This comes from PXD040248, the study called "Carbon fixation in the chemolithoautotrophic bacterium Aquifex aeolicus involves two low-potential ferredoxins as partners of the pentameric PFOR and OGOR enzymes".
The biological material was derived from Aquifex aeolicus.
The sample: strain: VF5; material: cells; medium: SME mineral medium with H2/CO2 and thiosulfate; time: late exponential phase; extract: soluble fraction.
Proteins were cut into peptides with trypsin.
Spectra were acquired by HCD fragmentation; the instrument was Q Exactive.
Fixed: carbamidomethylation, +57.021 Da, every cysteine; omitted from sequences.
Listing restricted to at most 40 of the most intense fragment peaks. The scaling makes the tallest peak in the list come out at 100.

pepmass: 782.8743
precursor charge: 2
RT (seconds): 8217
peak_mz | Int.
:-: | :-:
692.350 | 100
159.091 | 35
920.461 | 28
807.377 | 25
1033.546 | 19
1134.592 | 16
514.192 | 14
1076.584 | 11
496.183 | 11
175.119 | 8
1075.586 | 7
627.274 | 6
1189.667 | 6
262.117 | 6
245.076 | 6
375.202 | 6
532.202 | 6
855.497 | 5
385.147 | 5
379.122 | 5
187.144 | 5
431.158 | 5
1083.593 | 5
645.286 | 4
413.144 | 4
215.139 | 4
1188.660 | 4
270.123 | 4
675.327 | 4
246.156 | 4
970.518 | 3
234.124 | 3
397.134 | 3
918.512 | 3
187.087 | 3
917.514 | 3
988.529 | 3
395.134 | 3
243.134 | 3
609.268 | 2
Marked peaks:
  692.350 y(5)
  159.091 W immonium
  920.461 y(7)
  807.377 y(6)
  1033.546 y(8)
  1134.592 y(9)
  514.192 b(4)-H2O
  175.119 y(1)
  627.274 b(5)-H2O
  245.076 b(2)
  532.202 b(4)
  187.144 internal-TL-CO
  431.158 b(3)
  645.286 b(5)
  413.144 b(3)-H2O
  215.139 internal-TL
  675.327 y(5)-NH3
  246.156 y(2)
ID: EDWTLIDPYWAR
Confidence in the match: confident
Modifications: none | Error: -1.1 ppm | Bonds covered: 8 of 11 | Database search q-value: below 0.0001 | Organism: Aquifex aeolicus | Neutral mass: 1563.734 Da